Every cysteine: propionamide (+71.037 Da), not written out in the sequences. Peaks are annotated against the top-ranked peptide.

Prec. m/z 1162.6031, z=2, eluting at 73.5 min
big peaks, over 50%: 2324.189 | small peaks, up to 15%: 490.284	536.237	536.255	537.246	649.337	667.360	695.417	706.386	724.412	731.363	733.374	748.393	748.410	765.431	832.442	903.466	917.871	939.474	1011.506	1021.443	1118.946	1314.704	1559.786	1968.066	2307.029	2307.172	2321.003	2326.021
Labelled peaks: y4 = 490.284; y6 = 733.374; y7 = 832.442; y8 = 903.466; y12 = 1314.704; y14 = 1559.786; y18 = 1968.066; b8 = 765.431; b9 = 939.474; b6-NH3 = 536.255; b7-NH3 = 649.337; b8-NH3 = 748.393; prec = 2324.189
Putative peptide: QGNGPVLVCAPSNIAVDQLTEK (0.90)
Modifications: only the fixed ones | Mass error: +3.2 ppm | Share of listed intensity explained: 74% | Bond coverage: 8 of 21 | Protein: Regulator of nonsense transcripts 1 (UPF1, Q92900) | Residues: 523-544

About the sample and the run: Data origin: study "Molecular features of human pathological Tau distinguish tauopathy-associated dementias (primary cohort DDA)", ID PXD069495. The sample analysed here came from Homo sapiens. Sample details: material: cerebral cortex; clinical group: chronic traumatic encephalopathy; extract: sarkosyl-insoluble fraction. The protein sample was treated with trypsin for digestion. The mass spectrometer used for acquisition was timsTOF Pro.